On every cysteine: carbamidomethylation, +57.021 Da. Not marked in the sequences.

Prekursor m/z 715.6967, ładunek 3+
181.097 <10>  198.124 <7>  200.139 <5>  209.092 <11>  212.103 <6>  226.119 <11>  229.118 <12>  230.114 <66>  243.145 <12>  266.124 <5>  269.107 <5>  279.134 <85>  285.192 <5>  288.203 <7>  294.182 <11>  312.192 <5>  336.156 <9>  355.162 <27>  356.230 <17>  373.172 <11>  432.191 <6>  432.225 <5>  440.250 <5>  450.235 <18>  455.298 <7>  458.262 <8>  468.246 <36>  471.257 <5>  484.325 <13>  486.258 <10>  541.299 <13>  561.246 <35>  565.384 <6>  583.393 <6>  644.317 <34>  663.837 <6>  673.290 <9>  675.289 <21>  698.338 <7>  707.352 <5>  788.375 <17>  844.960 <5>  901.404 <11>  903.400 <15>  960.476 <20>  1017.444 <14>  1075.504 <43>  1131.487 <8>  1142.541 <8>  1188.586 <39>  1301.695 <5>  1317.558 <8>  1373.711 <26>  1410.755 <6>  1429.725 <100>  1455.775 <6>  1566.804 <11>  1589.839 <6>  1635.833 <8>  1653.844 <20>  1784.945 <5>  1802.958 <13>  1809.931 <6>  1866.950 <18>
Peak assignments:
- y2, 279.134
- y3, 336.156
- b3, 285.192
- b4, 356.230
- b5, 484.325
- b6, 583.393
- b13, 1301.695
- b15, 1566.804
- b16, 1653.844
- b18, 1809.931
- b19, 1866.950
- y12-H2O, 1317.558
- b6-H2O, 565.384
- b16-CH4SO, 1589.839
- b16-H2O, 1635.833
- b19-CH4SO, 1802.958
- int. GGP, 212.103
Candidates:
#1 KGVAKVGAVDM[+15.9949]TQHQSVGGPY, 0.90
PTMs: oxidation on M11; Chemical formula: C92H149N27O30S; Theoretical neutral mass: 2144.0684 Da; Precursor mass error: -0.1 ppm; Explained intensity: 24%; Bond coverage: 9 of 20; Precursor neutral mass: 2144.068 Da; Order taken from the database: K1-V3, G7-Q13, H14-Q15, V17-G18, P20-Y21

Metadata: Taxon: Caenorhabditis elegans. Conditions of this sample: strain: syp-4::ha(ie29); gfp::cosa-1(meIs8); genotype: HA-tagged SYP-4, GFP-tagged COSA-1; material: meiotic nuclei from germline; time: young adult (48 hours after L1); medium: peptone-enriched nematode growth medium with E. coli OP50; treatment: bait: anti-HA antibody (SYP-4::HA); extract: anti-HA immunoprecipitation, in-gel digestion. Proteins were subjected to digestion with chymotrypsin.